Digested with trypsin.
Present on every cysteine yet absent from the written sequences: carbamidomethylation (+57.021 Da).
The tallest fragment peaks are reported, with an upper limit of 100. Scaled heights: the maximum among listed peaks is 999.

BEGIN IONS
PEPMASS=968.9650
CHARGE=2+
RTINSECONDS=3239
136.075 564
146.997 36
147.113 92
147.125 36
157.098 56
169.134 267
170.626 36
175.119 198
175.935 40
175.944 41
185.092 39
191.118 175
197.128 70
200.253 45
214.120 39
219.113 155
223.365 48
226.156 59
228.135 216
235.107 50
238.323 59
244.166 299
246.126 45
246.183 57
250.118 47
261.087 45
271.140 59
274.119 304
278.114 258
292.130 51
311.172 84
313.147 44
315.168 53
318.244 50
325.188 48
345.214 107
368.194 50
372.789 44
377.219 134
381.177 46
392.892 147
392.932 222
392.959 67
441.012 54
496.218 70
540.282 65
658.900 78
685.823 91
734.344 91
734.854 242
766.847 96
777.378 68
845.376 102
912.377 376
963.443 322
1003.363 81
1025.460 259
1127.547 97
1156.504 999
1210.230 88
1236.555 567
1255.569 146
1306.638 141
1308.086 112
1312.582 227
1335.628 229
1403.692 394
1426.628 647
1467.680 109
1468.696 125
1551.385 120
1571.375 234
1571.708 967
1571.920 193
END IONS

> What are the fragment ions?
y1 at 147.113 | y2 at 244.166 | y3 at 345.214 | y7 at 912.377 | y8 at 1025.460 | y9 at 1156.504 | y10 at 1255.569 | y11 at 1312.582 | y12 at 1426.628 | b2 at 228.135 | b3 at 315.168 | y2-H2O at 226.156 | y6-H2O at 734.344 | internal VNG at 271.140 | internal PVN at 311.172 | internal PVNG at 368.194 | imm. Y at 136.075

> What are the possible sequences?
INSPVNGVMLCDYETPK, probability 0.99

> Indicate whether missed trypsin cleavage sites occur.
No missed cleavages.

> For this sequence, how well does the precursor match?
+4.3 ppm, based on a calculated m/z of 968.9608.